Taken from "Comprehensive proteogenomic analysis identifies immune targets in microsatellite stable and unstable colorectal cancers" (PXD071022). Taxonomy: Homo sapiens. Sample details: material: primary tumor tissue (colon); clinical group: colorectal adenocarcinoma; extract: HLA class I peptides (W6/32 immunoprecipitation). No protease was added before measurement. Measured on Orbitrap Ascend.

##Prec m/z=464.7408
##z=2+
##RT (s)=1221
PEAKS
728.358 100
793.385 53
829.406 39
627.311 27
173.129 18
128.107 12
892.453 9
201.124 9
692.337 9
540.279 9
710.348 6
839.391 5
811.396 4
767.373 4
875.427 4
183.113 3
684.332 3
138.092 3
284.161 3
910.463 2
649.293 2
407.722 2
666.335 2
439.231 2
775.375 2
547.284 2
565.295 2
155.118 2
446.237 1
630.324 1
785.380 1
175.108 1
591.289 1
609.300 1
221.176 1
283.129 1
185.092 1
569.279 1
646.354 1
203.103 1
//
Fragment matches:
* 728.358 = y6
* 829.406 = y7
* 627.311 = y5
* 173.129 = a2
* 201.124 = b2
* 540.279 = y4
* 710.348 = y6-H2O
* 811.396 = y7-H2O
* 183.113 = b2-H2O
* 284.161 = b3-H2O
* 439.231 = y3
* 446.237 = internal TSTR
* 175.108 = internal TT-CO
* 609.300 = y5-H2O
* 283.129 = y2
* 185.092 = internal TT-H2O
* 646.354 = b6
* 203.103 = internal TT
Sequence: VTTSTRTY (99%)
Molecular formula: C39H65N11O15; Theoretical neutral mass: 927.4662 Da; Error: +1.0 ppm; Bond coverage: 6 of 7; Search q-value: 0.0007; Source protein: Vimentin (VIM, P08670); Location: 31-38; Residues whose order the peaks leave open: T7-Y8